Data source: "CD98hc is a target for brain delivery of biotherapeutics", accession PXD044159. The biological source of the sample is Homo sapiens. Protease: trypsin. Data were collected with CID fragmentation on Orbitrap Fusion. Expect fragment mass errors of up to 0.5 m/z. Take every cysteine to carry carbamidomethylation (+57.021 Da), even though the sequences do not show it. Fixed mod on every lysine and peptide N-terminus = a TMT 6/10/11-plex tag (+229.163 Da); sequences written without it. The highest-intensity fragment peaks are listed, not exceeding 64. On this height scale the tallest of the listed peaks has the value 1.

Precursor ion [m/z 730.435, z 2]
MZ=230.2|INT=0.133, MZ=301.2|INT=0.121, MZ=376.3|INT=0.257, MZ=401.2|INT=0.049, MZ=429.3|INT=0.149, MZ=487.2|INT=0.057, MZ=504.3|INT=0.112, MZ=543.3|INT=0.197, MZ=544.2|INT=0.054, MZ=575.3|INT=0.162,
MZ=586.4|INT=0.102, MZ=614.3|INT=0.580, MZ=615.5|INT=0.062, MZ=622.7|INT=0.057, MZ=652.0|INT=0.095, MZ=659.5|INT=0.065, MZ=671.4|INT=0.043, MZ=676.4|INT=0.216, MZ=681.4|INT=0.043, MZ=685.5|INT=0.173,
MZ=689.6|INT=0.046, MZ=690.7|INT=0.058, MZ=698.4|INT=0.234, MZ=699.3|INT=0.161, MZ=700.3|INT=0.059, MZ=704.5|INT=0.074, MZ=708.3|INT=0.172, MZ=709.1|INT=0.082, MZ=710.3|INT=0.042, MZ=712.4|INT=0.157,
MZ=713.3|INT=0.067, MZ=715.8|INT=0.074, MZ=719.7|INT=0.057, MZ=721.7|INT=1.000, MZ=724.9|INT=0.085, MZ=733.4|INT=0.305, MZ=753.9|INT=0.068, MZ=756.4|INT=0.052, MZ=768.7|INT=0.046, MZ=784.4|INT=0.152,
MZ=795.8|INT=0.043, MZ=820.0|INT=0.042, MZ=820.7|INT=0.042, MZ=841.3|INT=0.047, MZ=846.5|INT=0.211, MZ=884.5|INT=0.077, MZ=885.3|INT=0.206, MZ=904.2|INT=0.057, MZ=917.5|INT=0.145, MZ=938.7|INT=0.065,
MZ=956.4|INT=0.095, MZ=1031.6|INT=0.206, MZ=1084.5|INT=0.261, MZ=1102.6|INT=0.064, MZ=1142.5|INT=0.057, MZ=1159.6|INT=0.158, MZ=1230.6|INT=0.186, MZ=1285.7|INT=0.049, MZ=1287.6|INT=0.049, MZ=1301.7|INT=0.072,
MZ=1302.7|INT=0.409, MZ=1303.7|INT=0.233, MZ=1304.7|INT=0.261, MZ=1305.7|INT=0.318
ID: AQNALGTAQK [0.99]
Modifications: only the fixed ones | Calculated mass: 1458.8560 Da | Bonds covered: 9 of 9 | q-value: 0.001 | Source protein: Basement membrane-specific heparan sulfate proteoglycan core protein (HSPG2, P98160) | Protein positions: 3187-3196 | Protein's organism: Homo sapiens | Measured neutral mass: 1458.855 Da | Specificity: one end was not made by the enzyme
What each peak is: y1+ at 376.3, y2+ at 504.3, y3+ at 575.3, y4+ at 676.4, y5+ at 733.4, y6+ at 846.5, y7+ at 917.5, y8+ at 1031.6, y9+ at 1159.6, b1+ at 301.2, b2+ at 429.3, b3+ at 543.3, b4+ at 614.3, b6+ at 784.4, b7+ at 885.3, b8+ at 956.4, b9+ at 1084.5, y2-NH3+ at 487.2, y4-NH3+ at 659.5, y9-NH3+ at 1142.5, a2+ at 401.2, a4+ at 586.4, a6+ at 756.4, p-H2O++ at 721.7, b3+ isotope at 544.2